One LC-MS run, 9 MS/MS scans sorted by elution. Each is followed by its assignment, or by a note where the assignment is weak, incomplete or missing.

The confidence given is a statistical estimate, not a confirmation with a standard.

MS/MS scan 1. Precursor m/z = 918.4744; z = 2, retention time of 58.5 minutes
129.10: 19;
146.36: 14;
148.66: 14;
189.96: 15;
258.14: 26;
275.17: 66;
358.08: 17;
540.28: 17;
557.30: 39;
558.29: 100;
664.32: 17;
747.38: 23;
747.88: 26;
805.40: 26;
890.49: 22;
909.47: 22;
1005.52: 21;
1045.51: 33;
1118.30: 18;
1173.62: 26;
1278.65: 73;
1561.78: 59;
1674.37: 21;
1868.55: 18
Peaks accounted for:
y2 +QK	275.17
y5 +PAN[+0.9840]	558.29
y10	1045.51
y11 +K	1173.62
y14^2 +GTY	747.88
y15^2 +D	805.40
b8	890.49
b9 +D	1005.52
b12 +TAT	1278.65
b15 +PAN[+0.9840]	1561.78
y1-H2O	129.10
y2-NH3	258.14
precursor-H2O^2	909.47
Potential peptides: {"LLDGTYKVDTATPAN[+0.9840]QK": "99%"}
PTMs: deamidation on N15
Calculated monoisotopic mass: 1834.9313 Da
Precursor mass error: +1.6 ppm
Bonds covered: 8 of 16
Taxon: Bacillus subtilis
Measured neutral mass: 1834.934 Da
Residues whose order the peaks leave open: G4-Y6, T10-T12, P13-N15, Q16-K17

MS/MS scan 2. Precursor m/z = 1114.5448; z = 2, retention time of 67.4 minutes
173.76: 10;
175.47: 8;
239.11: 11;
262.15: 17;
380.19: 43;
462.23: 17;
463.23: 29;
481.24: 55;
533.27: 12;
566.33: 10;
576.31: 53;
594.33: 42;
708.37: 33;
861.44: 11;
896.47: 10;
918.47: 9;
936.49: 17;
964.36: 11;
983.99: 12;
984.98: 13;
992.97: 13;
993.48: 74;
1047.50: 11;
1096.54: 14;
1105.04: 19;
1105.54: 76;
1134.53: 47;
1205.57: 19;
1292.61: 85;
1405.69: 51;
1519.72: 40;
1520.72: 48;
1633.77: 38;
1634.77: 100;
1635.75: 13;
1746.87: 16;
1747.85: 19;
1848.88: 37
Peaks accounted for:
y2 +SR	262.15
y4 +AE	462.23
y5 +A	533.27
y8 +NLT	861.44
y10 +GE	1047.50
y11 +S	1134.53
y12 +A	1205.57
y13 +S	1292.61
y14 +L	1405.69
y15 +N[+0.9840]	1520.72
y16 +N	1634.77
y17 +I	1747.85
y18 +T	1848.88
y19^2 +H	993.48
b3 +LEH	380.19
b4 +T	481.24
b5 +I	594.33
b6 +N	708.37
b8 +N[+0.9840]L	936.49
b19^2	983.99
y19-NH3^2	984.98
b4-H2O	463.23
b5-H2O	576.31
b8-H2O	918.47
precursor-H2O^2	1105.54
int HT	239.11
Potential peptides: {"LEHTINN[+0.9840]LSASGENLTAAESR": "95%"}
PTMs: deamidation on N7
Calculated monoisotopic mass: 2227.0717 Da
Precursor mass error: +1.5 ppm
Bonds covered: 14 of 20
Taxon: Bacillus subtilis
Measured neutral mass: 2227.075 Da
Residues whose order the peaks leave open: L1-E2, G12-E13, N14-T16, A18-E19, S20-R21

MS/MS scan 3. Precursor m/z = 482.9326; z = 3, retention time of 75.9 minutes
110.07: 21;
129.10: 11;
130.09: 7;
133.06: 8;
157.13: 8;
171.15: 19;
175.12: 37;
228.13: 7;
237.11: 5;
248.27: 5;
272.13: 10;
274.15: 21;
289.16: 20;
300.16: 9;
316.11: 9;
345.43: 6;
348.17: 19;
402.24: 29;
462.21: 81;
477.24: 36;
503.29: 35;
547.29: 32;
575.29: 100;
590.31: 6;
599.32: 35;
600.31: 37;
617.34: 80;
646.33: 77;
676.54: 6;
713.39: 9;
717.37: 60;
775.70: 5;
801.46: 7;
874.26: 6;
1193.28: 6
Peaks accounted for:
y1 +R	175.12
y2 +N	289.16
y3 +L	402.24
y4 +T	503.29
y5 +N	617.34
y7 +AL	801.46
b3 +IN[-17.0265]H	348.17
b4 +N	462.21
b5 +I	575.29
b6 +A	646.33
b7 +A	717.37
y2-NH3	272.13
y5-H2O	599.32
y5-NH3	600.31
y5-H2O^2	300.16
y6-NH3	713.39
a5	547.29
int NI	228.13
imm(H)	110.07
Potential peptides: {"IN[-17.0265]HNIAALNTLNR": "45%", "INHN[-17.0265]IAALNTLNR": "25%"}
Too few site-determining ions to place the modification firmly.
Measured neutral mass: 1445.776 Da

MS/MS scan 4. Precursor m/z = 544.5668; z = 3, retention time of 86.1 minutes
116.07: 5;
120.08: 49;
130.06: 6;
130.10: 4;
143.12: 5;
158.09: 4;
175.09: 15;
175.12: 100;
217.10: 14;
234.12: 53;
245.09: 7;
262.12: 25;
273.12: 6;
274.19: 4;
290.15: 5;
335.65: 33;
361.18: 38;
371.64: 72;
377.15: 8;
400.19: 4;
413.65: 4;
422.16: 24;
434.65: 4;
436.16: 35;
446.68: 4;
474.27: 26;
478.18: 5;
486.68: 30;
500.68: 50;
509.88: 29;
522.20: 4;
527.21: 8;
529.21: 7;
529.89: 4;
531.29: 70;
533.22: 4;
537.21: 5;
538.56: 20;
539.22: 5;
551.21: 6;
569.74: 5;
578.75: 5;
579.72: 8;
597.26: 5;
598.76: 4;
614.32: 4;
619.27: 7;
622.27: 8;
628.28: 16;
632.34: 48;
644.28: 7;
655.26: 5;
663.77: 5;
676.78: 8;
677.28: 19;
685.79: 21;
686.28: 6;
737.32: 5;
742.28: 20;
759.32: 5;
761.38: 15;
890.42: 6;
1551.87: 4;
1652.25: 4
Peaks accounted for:
y1 +R	175.12
y2 +D	290.15
y3 +A	361.18
y4 +L	474.27
y5 +G	531.29
y6 +T	632.34
y7 +E	761.38
y8 +E	890.42
y9^2 +D[+37.9469]	522.20
y10^2 +L	578.75
y11^2 +V	628.28
y12^2 +D	685.79
y13^2 +F	759.32
b2 +NF	262.12
b3 +D	377.15
b6 +VLD[+37.9469]	742.28
y1-NH3	158.09
y2-NH3	273.12
y6-H2O	614.32
y10-H2O^2	569.74
y11-H2O^2	619.27
y12-H2O^2	676.78
y12-NH3^2	677.28
b2-NH3	245.09
a2	234.12
precursor-H2O^3	538.56
imm(F)	120.08
Potential peptides: {"NFDVLDEETGLADR plus a calcium ion in place of two protons (+37.947 Da), site not determined": "90%"}
Taxon: Bacillus subtilis
Measured neutral mass: 1630.679 Da

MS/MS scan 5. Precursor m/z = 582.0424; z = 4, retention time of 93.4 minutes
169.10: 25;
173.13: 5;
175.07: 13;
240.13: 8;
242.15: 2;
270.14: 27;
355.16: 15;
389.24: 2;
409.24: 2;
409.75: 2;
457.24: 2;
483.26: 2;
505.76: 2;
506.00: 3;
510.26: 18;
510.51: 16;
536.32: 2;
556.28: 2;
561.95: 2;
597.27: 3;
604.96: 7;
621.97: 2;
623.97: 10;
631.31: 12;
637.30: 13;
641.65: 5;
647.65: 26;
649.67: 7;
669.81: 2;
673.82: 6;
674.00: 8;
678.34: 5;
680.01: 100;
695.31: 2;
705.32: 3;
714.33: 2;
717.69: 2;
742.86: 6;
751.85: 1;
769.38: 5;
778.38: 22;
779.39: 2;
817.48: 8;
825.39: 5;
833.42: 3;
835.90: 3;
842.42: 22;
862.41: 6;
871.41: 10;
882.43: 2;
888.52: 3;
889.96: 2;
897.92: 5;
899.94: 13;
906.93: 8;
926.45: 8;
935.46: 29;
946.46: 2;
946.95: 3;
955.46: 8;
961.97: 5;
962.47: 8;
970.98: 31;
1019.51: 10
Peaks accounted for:
y3 +LEK	389.24
y7	817.48
y7^2	409.24
y8 +A	888.52
y13^2	742.86
y14^2 +A	778.38
y15^2 +K	842.42
y15^3	561.95
y16^2 +D	899.94
y17^2 +A	935.46
y17^3	623.97
y18^2 +A	970.98
y18^3	647.65
y19^2 +P	1019.51
y19^3	680.01
y19^4	510.26
y20^3 +I	717.69
b2 +SS	175.07
y14-H2O^2	769.38
y15-H2O^2	833.42
y17-H2O^2	926.45
y18-H2O^2	961.97
y18-NH3^2	962.47
b3-H2O	270.14
int PA	169.10
int PAA	240.13
int PAAD	355.16
int PAADK	483.26
y19^4 13C	510.51
Potential peptides: {"SSIPAADKAEAVVC[+57.0215]APALFLEK with a calcium ion in place of two protons (+37.947 Da) (unlocalised)": "90%"}
Taxon: Bacillus subtilis
Measured neutral mass: 2324.140 Da

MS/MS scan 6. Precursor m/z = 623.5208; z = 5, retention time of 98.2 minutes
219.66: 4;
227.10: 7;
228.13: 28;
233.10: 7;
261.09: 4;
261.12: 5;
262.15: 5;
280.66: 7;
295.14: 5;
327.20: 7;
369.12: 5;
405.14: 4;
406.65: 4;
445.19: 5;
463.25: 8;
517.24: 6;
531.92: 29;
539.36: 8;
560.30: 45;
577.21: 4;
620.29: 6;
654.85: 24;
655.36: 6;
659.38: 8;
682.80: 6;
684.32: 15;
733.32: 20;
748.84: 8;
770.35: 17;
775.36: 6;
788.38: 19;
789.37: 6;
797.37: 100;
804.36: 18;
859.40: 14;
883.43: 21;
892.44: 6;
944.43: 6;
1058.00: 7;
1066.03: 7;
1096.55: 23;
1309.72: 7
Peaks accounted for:
y4	463.25
y5 +P	560.30
y5^2	280.66
y6 +V	659.38
y12^2	684.32
y13^2 +E	748.84
y14^2 +P	797.37
y19^2	1066.03
b5	539.36
b12^2	654.85
int PE	227.10
int LN	228.13
int VLN	327.20
int GYSH	445.19
Potential peptides: {"LVLNVGYSHPVEIVPEEGIEIEVPSQTK and a calcium ion in place of two protons (+37.947 Da), position not fixed by the fragments": "40%"}
Measured neutral mass: 3112.568 Da

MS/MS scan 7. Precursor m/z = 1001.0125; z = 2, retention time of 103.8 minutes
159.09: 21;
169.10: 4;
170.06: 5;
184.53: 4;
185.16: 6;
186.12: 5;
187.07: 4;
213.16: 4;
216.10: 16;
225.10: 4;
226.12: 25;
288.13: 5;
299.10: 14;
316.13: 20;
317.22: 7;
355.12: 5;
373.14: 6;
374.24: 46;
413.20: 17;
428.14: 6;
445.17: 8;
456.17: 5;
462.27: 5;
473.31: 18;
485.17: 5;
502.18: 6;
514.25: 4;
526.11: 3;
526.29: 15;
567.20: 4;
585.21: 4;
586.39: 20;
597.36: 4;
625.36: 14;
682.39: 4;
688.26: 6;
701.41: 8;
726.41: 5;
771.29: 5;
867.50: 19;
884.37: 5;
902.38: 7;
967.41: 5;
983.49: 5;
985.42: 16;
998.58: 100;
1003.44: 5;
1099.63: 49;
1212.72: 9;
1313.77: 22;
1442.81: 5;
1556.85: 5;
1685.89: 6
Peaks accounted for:
y2 +K[+57.0215]I	317.22
y3 +G	374.24
y4 +V	473.31
y5 +L	586.39
y6 +D	701.41
y9 +PSL	998.58
y10 +T	1099.63
y11 +L	1212.72
y12 +T	1313.77
y13 +E	1442.81
y15 +GG	1556.85
y16 +E	1685.89
b2 +WE	316.13
b3 +E	445.17
b6 +GGE	688.26
b8 +TL	902.38
b9 +T	1003.44
b7-H2O	771.29
b8-H2O	884.37
b9-H2O	985.42
a2	288.13
int LV-CO	185.16
int EG	187.07
int LV	213.16
int EEGG	373.14
int PSLD	413.20
int PSLDL	526.29
int PSLDLV	625.36
imm(W)	159.09
Potential peptides: {"WEEGGETLTPSLDLVGK[+57.0215]I": "75%"}
Measured neutral mass: 2000.010 Da

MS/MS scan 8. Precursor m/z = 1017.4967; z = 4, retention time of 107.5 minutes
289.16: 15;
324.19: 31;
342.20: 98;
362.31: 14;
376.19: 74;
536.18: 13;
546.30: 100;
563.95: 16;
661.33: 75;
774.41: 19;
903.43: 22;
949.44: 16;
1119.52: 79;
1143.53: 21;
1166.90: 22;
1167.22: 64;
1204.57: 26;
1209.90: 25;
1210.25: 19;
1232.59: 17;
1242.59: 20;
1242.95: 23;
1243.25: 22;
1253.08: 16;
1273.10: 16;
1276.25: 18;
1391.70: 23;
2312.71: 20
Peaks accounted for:
y2 +NR	289.16
y3 +S	376.19
y5 +GI	546.30
y6 +D	661.33
y7 +I	774.41
y10 +TDE	1119.52
y11 +L	1232.59
y17^2	949.44
y33^3	1166.90
y35^3 +VQ	1242.59
b3 +ELV	342.20
b3-H2O	324.19
Potential peptides: {"ELVVQAGNTGTQDKATDLQSIQDEISALTDEIDGISNR and a sodium ion in place of a proton (+21.982 Da), position not fixed by the fragments": "40%"}
Measured neutral mass: 4065.958 Da

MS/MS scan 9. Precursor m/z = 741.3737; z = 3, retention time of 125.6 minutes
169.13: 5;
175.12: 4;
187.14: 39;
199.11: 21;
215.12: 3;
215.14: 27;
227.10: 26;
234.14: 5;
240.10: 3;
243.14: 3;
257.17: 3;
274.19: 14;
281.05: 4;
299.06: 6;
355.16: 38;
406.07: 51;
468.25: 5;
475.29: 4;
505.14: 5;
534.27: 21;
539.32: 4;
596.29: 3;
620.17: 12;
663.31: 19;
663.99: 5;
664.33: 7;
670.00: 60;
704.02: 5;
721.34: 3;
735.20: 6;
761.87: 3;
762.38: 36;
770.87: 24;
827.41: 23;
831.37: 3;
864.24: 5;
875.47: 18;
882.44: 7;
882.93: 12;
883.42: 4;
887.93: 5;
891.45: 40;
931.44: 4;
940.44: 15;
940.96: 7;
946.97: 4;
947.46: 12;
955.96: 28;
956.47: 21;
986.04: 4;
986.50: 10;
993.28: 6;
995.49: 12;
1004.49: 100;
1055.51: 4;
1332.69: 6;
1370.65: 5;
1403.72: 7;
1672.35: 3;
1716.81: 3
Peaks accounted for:
y2 +SK	234.14
y5 +AGI	475.29
y13	1370.65
y14^2 +A	721.34
y15^2 +V	770.87
y16^2 +I	827.41
y17^2 +Q	891.45
y18^2 +E	955.96
y19^2 +P	1004.49
y19^3	670.00
b2 +LT	215.14
y15-H2O^2	761.87
y17-H2O^2	882.44
y17-NH3^2	882.93
y18-H2O^2	946.97
y18-NH3^2	947.46
y19-H2O^2	995.49
a2	187.14
int TP	199.11
int PE	227.10
int PEQ	355.16
int PEQI	468.25
Potential peptides: {"LTPEQIVAGAMELLNEAGISK with a calcium ion in place of two protons (+37.947 Da); the site is not settled": "30%"}
Measured neutral mass: 2221.099 Da

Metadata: The study's record names Escherichia coli and Bacillus subtilis subsp. subtilis 6051-HGW. Sample conditions: strain: ATCC 6051; material: cells; medium: Bacillus minimal medium with glucose; treatment: glucose-2-13C labeling; dose: 0% 13C2 glucose (natural abundance). Protease: trypsin. Instrument: Q Exactive Plus, HCD.